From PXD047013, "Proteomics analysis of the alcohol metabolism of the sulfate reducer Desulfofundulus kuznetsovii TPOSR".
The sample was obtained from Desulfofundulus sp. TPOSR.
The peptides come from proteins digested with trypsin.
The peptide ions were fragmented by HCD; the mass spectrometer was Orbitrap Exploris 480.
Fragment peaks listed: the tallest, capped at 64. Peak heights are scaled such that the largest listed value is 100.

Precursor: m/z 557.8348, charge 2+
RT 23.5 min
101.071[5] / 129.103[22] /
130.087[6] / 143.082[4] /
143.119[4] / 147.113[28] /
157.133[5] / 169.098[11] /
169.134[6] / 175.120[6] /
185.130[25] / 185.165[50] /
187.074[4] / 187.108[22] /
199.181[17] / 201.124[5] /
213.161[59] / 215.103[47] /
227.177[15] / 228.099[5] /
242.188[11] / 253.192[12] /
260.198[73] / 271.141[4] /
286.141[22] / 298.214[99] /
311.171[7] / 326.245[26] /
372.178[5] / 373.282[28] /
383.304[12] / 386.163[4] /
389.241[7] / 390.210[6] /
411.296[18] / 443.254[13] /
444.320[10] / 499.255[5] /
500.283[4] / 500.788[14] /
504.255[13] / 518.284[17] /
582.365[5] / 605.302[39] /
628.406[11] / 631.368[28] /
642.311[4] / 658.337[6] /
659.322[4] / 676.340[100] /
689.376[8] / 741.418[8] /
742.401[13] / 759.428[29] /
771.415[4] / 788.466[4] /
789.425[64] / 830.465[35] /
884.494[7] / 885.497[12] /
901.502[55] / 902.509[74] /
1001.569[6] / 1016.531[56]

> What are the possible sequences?
LVLLATNASGR (0.99)

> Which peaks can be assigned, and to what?
y7 at 676.340, internal LLA at 298.214, y9 at 902.509, y8 at 789.425, b2 at 213.161, a2 at 185.165, y6 at 605.302, b3 at 326.245, y5 at 504.255, y9-H2O at 884.494, y10 at 1001.569, y4 at 390.210, y1 at 175.120, y8-H2O at 771.415

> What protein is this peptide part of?
Ribosomal protein L7Ae (SAMN02745219_00306, A0A1M6B4R3, Desulfofundulus thermosubterraneus), residues 37 to 47.

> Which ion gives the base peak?
Identity of m/z 676.340: y7 - the last 7 residues (ATNASGR), charge 1+.

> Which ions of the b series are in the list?
b2 and b3.